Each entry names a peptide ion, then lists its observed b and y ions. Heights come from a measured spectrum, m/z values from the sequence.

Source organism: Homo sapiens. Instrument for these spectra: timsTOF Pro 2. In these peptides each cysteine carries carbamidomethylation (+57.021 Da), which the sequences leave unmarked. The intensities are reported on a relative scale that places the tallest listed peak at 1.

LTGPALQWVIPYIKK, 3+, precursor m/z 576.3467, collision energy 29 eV
324.708	0.671 [y5++]
388.292	0.281 [y3]
440.250	0.708 [b5]
587.853	0.122 [y9++]
644.395	0.293 [y10++]
648.408	1.000 [y5]
681.393	0.329 [b7]
728.440	0.720 [y12++]
756.951	0.134 [y13++]
761.492	0.122 [y6]
807.474	0.890 [y14++]
860.560	0.390 [y7]
966.541	0.342 [b9]
1046.640	0.451 [y8]
1174.698	0.329 [y9]
1176.678	0.317 [b11]

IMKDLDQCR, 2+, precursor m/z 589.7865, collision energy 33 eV
335.150	0.243 [y2]
463.208	0.501 [y3]
488.254	0.107 [b4]
578.235	0.563 [y4]
601.338	0.036 [b5]
691.319	0.281 [y5]
716.365	0.133 [b6]
806.346	1.000 [y6]
934.441	0.485 [y7]
1065.482	0.194 [y8]

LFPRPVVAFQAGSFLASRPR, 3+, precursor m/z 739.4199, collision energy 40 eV
261.160	0.596 [b2]
272.172	0.245 [y2]
350.217	1.000 [y6++]
514.314	0.255 [b4]
586.342	0.128 [y5]
642.367	0.691 [b12++]
699.426	0.776 [y6]
710.435	0.298 [b6]
809.503	0.106 [b7]
846.494	0.245 [y7]
851.973	0.458 [y16++]
880.540	0.309 [b8]
933.526	0.468 [y8]
1027.609	0.287 [b9]
1061.585	0.415 [y10]
1155.667	0.542 [b10]
1189.644	0.511 [y11]
1517.826	0.223 [b14]

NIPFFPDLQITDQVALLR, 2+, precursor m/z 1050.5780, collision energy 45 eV
325.187	1.000 [b3]
472.255	0.474 [b4]
472.324	0.987 [y4]
619.324	0.539 [b5]
699.451	0.551 [y6]
915.526	0.539 [y8]
1028.610	0.308 [y9]
1156.668	0.282 [y10]
1481.832	0.474 [y13]
1628.901	0.526 [y14]

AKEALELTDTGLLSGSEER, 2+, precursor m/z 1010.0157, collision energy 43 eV
304.162	0.300 [y2]
400.219	0.473 [b4]
513.303	0.227 [b5]
577.258	0.591 [y5]
642.346	1.000 [b6]
664.290	0.245 [y6]
755.430	0.382 [b7]
777.374	0.218 [y7]
856.477	0.400 [b8]
947.479	0.200 [y9]
971.504	0.491 [b9]
1048.527	0.127 [y10]
1072.552	0.109 [b10]
1129.573	0.391 [b11]
1163.554	0.236 [y11]
1264.602	0.345 [y12]
1355.742	0.127 [b13]
1377.686	0.273 [y13]
1442.774	0.100 [b14]
1506.728	0.100 [y14]
1619.812	0.409 [y15]

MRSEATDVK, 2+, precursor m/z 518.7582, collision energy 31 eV
246.181	0.427 [y2]
288.149	0.159 [b2]
504.223	0.087 [b4]
533.293	0.420 [y5]
575.261	0.261 [b5]
791.335	1.000 [b7]
890.404	0.181 [b8]

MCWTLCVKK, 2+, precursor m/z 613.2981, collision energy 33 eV
275.208	0.640 [y2]
292.078	0.586 [b2]
534.307	0.547 [y4]
647.391	0.453 [y5]
748.439	1.000 [y6]
934.518	0.707 [y7]
1094.549	0.760 [y8]

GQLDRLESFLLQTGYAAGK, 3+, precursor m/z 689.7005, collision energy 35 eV
346.208	0.416 [y4]
523.767	1.000 [b9++]
566.293	0.545 [y6]
667.341	0.377 [y7]
795.400	0.857 [y8]
861.446	0.403 [b15++]
899.458	0.299 [b8]
908.484	0.143 [y9]
932.484	0.130 [b17++]
1021.568	0.468 [y10]
1046.526	0.143 [b9]

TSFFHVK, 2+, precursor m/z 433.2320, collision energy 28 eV
246.181	1.000 [y2]
383.240	0.672 [y3]
530.309	0.689 [y4]
677.377	0.388 [y5]
719.351	0.241 [b6]
764.409	0.086 [y6]

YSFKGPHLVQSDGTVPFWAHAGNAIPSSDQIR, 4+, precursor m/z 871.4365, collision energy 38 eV
398.171	0.894 [b3]
401.706	0.613 [y7++]
409.203	0.800 [b7++]
416.262	0.147 [y3]
465.745	0.173 [b8++]
515.279	0.693 [b9++]
531.289	0.133 [y4]
579.309	0.400 [b10++]
583.287	0.720 [b5]
618.321	0.347 [y5]
622.825	0.413 [b11++]
680.338	0.920 [b12++]
680.340	0.640 [b6]
683.347	0.707 [y13++]
708.849	0.307 [b13++]
718.866	0.613 [y14++]
759.373	0.560 [b14++]
802.405	0.573 [y7]
808.907	0.613 [b15++]
811.905	0.133 [y15++]
817.399	0.533 [b7]
885.440	0.586 [y16++]
915.489	0.373 [y8]
930.483	0.360 [b8]
933.966	0.907 [y17++]
983.500	0.600 [y18++]
986.527	0.160 [y9]
1029.552	0.586 [b9]
1059.526	0.547 [b19++]
1062.535	1.000 [y20++]
1100.569	0.293 [y10]
1157.591	0.693 [y11]
1157.610	0.720 [b10]
1163.574	0.507 [b21++]
1227.594	0.827 [y23++]
1228.628	0.133 [y12]
1284.625	0.707 [b24++]
1333.670	0.160 [y25++]
1359.669	0.280 [b12]
1365.687	0.894 [y13]
1476.725	0.533 [b28++]
1517.738	0.533 [b14]

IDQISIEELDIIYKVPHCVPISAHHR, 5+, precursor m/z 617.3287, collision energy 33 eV
229.118	1.000 [b2]
304.157	0.451 [y5++]
357.177	0.461 [b3]
409.225	0.686 [y7++]
449.237	0.265 [y3]
520.274	0.774 [y4]
607.304	0.853 [y10++]
607.306	0.863 [y5]
655.830	0.216 [y11++]
720.390	0.196 [y6]
817.443	0.569 [y7]
850.944	0.235 [y14++]
907.486	0.422 [y15++]
916.511	0.255 [y8]
964.028	0.127 [y16++]
1041.546	0.098 [b9]
1076.542	0.323 [y9]
1142.605	0.588 [y19++]
1156.573	0.333 [b10]
1310.653	0.108 [y11]